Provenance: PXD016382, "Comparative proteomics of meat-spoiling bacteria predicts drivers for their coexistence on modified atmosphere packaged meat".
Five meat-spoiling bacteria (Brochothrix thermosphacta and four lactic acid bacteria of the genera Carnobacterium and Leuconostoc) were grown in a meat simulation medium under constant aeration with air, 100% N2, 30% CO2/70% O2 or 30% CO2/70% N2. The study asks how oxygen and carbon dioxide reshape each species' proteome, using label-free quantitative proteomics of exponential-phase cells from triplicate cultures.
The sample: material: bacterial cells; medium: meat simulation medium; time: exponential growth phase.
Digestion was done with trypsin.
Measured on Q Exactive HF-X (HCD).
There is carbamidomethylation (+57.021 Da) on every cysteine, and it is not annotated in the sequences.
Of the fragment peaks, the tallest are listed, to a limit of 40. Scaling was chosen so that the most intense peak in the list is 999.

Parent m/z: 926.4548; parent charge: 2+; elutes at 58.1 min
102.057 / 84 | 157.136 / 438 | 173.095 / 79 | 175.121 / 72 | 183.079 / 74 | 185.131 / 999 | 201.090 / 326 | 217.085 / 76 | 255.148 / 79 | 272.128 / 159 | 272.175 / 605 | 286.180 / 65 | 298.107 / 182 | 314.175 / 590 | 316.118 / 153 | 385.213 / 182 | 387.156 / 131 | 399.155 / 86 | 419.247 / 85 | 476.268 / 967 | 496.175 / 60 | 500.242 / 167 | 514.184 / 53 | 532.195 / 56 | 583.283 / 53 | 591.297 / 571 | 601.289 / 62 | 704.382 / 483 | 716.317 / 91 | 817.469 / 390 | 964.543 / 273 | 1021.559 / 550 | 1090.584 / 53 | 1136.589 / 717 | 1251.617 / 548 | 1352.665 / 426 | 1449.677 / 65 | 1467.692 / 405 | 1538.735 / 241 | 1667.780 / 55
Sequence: LAEADTDN[Deamidated]GFLLDGFPR
Posterior probability: 99%
Chemical formula: C82H122N20O29
Precursor error: +14.2 ppm
Intensity explained: 97%
Backbone bonds with an ion: 15 of 16
From protein: Adenylate kinase (adk, A0AAW9JXV1)
Residues: 72-88
Species: Carnobacterium maltaromaticum
Neutral mass: 1850.895 Da
Matched peaks:
185.131 b2
476.268 y4
1136.589 y10
272.175 y2
314.175 b3
591.297 y5
1021.559 y9
1251.617 y11
704.382 y6
157.136 a2
1352.665 y12
1467.692 y13
817.469 y7
201.090 internal AE
964.543 y8
1538.735 y14
385.213 b4
298.107 internal EAD-H2O
500.242 b5
272.128 internal AEA
316.118 internal EAD
387.156 internal AEAD
716.317 b7
419.247 y3
102.057 imm E
255.148 y2-NH3
173.095 internal AE-CO
217.085 internal DT
183.079 internal AE-H2O
175.121 y1
286.180 a3
1449.677 y13-H2O
601.289 b6
1667.780 y15
583.283 b6-H2O